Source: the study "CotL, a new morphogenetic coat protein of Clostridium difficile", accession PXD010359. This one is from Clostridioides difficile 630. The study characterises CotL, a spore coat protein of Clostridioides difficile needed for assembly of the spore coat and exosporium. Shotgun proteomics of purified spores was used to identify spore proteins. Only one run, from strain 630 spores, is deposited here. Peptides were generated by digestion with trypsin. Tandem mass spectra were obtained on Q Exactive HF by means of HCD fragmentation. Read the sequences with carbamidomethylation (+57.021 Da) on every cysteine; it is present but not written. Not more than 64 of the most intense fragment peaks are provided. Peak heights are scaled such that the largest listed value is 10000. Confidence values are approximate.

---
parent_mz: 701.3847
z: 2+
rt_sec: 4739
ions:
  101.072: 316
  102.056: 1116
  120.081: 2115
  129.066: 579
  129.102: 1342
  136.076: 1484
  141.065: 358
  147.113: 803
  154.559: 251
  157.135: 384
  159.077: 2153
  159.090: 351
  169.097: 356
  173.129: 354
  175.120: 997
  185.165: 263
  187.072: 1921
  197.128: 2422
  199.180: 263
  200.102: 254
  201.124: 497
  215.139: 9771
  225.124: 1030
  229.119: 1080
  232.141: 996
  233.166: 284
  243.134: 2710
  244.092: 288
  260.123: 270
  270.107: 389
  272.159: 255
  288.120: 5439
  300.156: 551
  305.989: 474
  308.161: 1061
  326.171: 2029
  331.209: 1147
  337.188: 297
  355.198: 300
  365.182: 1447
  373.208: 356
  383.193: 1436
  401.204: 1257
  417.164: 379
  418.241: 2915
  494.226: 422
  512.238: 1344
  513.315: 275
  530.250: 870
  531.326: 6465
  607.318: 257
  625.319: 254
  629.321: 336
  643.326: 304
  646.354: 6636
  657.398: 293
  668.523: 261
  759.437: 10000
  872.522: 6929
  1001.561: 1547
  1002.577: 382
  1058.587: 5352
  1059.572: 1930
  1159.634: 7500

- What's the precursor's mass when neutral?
  M = (m/z − 1.00728) × 2 = 1400.755 Da.

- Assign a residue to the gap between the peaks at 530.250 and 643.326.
  gap=113.076; residue=leucine or isoleucine (L/I); residue mass=113.084

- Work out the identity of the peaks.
  175.120 → y1 +R
232.141 → y2 +G
331.209 → y3 +V
418.241 → y4 +S
531.326 → y5 +L
646.354 → y6 +D
759.437 → y7 +I
872.522 → y8 +I
1001.561 → y9 +E
1058.587 → y10 +G
1159.634 → y11 +T
243.134 → b2 +EI
401.204 → b4 +TG
530.250 → b5 +E
643.326 → b6 +I
513.315 → y5-H2O
629.321 → y6-NH3
225.124 → b2-H2O
326.171 → b3-H2O
383.193 → b4-H2O
512.238 → b5-H2O
625.319 → b6-H2O
102.056 → a1
215.139 → a2
373.208 → a4
141.065 → int(TG-H2O)
159.077 → int(TG)
173.129 → int(LS-CO)
187.072 → int(GE)
201.124 → int(LS)
229.119 → int(ID)
270.107 → int(TGE-H2O)
272.159 → int(ITG)
288.120 → int(TGE)
300.156 → int(GEI)

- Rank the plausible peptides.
  EITGEIIDLSVGR
Reliability: 99%
Also possible: nothing close